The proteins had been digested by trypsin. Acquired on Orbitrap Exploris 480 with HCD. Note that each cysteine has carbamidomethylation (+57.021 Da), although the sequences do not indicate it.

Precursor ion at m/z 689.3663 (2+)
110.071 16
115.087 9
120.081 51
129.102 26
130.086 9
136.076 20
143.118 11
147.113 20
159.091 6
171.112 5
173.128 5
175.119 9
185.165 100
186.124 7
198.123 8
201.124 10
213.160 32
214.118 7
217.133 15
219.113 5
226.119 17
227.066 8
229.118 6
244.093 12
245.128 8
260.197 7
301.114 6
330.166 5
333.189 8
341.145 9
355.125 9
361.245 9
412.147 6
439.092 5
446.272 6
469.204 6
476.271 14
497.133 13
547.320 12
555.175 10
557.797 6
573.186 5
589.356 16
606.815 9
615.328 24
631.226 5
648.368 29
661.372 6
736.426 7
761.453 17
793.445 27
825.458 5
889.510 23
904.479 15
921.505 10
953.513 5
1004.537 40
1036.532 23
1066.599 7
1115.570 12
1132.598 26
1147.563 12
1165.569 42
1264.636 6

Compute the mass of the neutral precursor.
It is 1376.718 Da, since (m/z − 1.00728) × 2 gives that value.

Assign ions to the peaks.
a2 185.165, imm. F 120.081, y10 1165.569, b2 213.160, y7 793.445, y1-H2O 129.102, y9 1036.532, y1 147.113, y5 589.356, y8-NH3 904.479, y4 476.271, y10-H2O 1147.563, int DQ 244.093, y8 921.505, int VE-CO 201.124, y3 361.245, y1-NH3 130.086, y6 736.426, y2 260.197, int DQG 301.114, y11 1264.636, int VE 229.118, int LDT 330.166

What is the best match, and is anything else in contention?
LVEDQGFLDTLK [0.99]

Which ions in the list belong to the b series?
b2.

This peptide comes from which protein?
AP complex subunit beta (AP1B1, A0AAA9T8P4), residues 155 to 166.

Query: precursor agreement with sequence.
Error -0.5 ppm vs. calculated m/z 689.3666.

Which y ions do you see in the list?
y1, y2, y3, y4, y5, y6, y7, y8, y9, y10 and y11.